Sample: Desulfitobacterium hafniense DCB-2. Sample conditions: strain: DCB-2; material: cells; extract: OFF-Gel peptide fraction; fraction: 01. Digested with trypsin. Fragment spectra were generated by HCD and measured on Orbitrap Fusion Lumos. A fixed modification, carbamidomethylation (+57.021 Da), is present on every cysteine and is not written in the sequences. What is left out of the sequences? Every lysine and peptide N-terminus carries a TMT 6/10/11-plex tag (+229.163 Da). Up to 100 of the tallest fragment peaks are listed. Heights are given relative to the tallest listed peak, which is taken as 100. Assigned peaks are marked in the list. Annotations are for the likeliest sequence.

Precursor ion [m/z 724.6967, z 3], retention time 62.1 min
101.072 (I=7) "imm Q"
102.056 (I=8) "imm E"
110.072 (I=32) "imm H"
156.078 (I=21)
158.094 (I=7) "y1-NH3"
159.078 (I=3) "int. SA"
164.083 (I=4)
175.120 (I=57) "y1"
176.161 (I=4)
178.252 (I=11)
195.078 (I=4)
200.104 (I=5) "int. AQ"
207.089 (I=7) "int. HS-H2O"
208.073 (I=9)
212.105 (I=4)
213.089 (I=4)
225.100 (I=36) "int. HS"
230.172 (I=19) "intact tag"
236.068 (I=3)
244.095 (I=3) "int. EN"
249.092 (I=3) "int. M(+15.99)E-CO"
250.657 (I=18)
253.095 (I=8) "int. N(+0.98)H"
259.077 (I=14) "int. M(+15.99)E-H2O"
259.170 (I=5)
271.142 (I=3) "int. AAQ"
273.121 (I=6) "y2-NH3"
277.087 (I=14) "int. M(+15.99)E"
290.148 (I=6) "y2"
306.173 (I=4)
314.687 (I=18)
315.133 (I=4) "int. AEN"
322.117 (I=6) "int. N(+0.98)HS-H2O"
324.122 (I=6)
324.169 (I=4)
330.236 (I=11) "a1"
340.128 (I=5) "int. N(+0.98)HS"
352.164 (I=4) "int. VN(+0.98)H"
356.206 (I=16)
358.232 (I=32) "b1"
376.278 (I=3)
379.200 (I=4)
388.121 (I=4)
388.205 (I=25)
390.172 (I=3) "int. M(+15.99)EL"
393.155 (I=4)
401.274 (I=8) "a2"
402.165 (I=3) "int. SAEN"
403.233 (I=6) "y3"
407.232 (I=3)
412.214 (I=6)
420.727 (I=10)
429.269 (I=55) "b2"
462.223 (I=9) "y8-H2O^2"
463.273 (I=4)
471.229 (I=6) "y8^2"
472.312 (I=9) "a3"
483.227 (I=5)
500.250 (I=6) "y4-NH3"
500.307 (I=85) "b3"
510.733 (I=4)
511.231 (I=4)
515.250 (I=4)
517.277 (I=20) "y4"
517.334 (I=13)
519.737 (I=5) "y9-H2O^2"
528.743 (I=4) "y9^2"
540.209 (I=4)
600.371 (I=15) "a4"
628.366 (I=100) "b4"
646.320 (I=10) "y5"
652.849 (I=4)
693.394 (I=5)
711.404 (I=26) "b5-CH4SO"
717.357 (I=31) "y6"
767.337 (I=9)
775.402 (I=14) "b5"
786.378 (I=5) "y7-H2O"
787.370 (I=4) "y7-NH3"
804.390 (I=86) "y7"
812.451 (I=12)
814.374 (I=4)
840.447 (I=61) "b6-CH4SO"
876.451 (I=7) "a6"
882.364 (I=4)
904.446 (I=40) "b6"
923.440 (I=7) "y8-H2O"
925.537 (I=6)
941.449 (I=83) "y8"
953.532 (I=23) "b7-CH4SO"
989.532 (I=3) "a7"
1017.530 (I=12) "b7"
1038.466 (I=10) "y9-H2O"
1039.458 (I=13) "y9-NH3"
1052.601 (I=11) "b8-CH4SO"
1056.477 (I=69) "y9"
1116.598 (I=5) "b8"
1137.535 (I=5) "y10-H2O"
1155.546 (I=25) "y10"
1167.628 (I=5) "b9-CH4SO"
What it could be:
* QAAQM(+15.99)ELVN(+0.98)HSAENLDR, confident, 99%
Chemical formula: C86[13C]4H147N26[15N]O33S | Theoretical neutral mass: 2171.0480 Da | Precursor mass error: +9.3 ppm | Share of listed intensity explained: 81% | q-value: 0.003 | Source protein: Methyl-accepting chemotaxis sensory transducer (Dhaf_0686, B8FVW4) | Residues: 395-411